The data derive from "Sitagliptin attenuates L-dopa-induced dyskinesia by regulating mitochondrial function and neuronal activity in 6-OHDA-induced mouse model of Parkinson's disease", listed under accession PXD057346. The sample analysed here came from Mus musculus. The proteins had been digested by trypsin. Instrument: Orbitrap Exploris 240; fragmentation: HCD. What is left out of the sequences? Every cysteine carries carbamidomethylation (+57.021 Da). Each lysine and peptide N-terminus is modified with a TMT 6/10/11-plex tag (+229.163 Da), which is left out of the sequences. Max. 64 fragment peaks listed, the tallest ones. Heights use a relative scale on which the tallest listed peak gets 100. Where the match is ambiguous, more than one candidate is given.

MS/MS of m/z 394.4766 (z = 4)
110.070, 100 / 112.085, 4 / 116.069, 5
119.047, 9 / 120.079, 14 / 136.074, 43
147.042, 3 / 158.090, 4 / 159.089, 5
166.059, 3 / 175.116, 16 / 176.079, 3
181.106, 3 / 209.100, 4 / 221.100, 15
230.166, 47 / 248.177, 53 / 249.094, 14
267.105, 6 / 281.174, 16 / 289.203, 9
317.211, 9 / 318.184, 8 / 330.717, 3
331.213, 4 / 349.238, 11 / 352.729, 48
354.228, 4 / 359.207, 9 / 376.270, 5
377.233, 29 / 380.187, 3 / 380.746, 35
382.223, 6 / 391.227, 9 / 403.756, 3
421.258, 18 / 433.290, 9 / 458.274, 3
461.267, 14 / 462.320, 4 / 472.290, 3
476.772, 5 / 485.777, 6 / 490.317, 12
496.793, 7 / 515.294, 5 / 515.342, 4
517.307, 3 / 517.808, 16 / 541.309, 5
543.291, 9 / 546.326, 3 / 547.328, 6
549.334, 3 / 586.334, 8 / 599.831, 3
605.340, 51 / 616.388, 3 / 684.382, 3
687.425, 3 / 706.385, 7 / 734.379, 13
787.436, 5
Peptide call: FIDEHATKR
Reliability: 99%
Molecular formula: C65[13C]8H117N17[15N]2O19; Calculated monoisotopic mass: 1573.8982 Da; Explained intensity: 58%; Bonds covered: 7 of 8; Protein: Protein disulfide-isomerase A4 (Pdia4, P08003); Location: 623-631; Protein's organism: Mus musculus; Neutral mass: 1573.877 Da
Matched peaks: 175.12 (y1); 317.21 (y3++); 352.73 (y4++); 421.26 (y5++); 281.17 (y5+++); 485.78 (y6++); 543.29 (y7++); 599.83 (y8++); 377.23 (b1); 490.32 (b2); 605.34 (b3); 734.38 (b4); 158.09 (y1-NH3); 515.34 (y2-NH3); 616.39 (y3-NH3); 687.43 (y4-NH3); 476.77 (y6-H2O++); 349.24 (a1); 462.32 (a2); 706.39 (a4); 181.11 (internal HA-CO); 209.10 (internal HA); 249.09 (internal EH-H2O); 267.11 (internal EH); 110.07 (imm H); 112.09 (imm R-NH3); 120.08 (imm F); 230.17 (intact tag)